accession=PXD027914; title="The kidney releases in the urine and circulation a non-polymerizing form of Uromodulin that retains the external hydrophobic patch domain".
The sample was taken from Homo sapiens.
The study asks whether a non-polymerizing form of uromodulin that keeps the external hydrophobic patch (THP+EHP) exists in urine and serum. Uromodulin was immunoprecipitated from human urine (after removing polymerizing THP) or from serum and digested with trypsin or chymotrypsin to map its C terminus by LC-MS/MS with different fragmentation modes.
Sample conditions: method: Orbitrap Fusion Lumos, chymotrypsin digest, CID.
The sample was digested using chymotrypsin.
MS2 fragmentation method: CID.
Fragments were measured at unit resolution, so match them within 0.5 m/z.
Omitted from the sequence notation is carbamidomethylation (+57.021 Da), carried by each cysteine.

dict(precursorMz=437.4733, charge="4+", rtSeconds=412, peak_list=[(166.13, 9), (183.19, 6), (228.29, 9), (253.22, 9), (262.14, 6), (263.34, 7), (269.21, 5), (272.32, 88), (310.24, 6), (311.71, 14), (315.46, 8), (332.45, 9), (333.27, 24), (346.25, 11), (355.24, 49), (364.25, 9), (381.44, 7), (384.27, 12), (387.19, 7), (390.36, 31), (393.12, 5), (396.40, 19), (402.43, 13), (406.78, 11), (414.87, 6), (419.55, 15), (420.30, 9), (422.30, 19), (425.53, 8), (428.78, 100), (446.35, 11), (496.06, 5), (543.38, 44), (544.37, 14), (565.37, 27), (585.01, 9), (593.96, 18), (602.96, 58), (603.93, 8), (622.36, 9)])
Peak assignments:
333.27	y3 +VKS
446.35	y4 +I
543.38	y5 +P
272.32	y5++
262.14	b2 +TC
414.87	b7++
602.96	b11++
402.43	b11+++
593.96	b11-H2O++
544.37	y5 iso1
Hits:
1. TCEATHKTSTSPIVKS (confidence 99%)
Chemical formula: C72H123N21O27S; Calculated monoisotopic mass: 1745.8618 Da; Error: +1.3 ppm; Explained intensity: 39%; Termini: one end was not made by the enzyme; Stretches of unproven order: T1-C2, E3-K7, T8-S11, V14-S16